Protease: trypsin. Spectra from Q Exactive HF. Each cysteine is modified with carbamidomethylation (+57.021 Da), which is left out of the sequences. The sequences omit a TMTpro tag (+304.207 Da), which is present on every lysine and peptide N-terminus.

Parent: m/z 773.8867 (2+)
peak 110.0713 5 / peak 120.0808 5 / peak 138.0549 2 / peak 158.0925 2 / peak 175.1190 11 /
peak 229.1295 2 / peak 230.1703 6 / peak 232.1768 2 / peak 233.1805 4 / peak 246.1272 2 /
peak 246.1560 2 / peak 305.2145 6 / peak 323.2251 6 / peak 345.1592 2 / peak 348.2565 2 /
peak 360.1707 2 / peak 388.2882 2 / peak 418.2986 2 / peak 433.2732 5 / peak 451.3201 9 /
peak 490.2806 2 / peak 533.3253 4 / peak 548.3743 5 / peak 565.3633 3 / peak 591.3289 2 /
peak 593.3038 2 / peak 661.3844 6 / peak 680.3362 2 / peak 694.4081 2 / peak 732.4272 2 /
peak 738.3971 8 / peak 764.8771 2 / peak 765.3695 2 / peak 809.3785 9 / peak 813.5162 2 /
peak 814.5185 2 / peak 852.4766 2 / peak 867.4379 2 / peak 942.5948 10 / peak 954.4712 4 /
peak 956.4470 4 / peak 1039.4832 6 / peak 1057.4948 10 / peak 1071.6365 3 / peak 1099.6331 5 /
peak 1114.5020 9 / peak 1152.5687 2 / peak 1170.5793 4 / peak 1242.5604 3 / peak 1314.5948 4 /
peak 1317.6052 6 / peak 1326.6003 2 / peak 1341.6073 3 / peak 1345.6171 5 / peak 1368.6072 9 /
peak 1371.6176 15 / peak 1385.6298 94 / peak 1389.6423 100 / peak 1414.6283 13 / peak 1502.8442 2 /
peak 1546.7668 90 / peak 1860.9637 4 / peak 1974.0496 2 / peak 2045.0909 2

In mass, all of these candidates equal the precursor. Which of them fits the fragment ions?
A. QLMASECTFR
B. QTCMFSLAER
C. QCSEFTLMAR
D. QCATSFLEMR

C
The b and y ions that match come to 3 for A, 3 for B, 15 for C and 5 for D.

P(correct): 99%
Marked peaks: 120.0808 (F immonium); 158.0925 (y1-NH3); 175.1190 (y1); 229.1295 (y2-NH3); 246.1560 (y2); 305.2145 (intact tag); 360.1707 (y3-NH3); 433.2732 (b1); 490.2806 (y4); 591.3289 (y5); 593.3038 (b2); 680.3362 (b3); 738.3971 (y6); 764.8771 (precursor-H2O++); 765.3695 (precursor-NH3++); 809.3785 (b4); 867.4379 (y7); 954.4712 (y8); 956.4470 (b5); 1039.4832 (b6-H2O); 1057.4948 (b6); 1114.5020 (y9); 1152.5687 (b7-H2O); 1170.5793 (b7); 1546.7668 (precursor)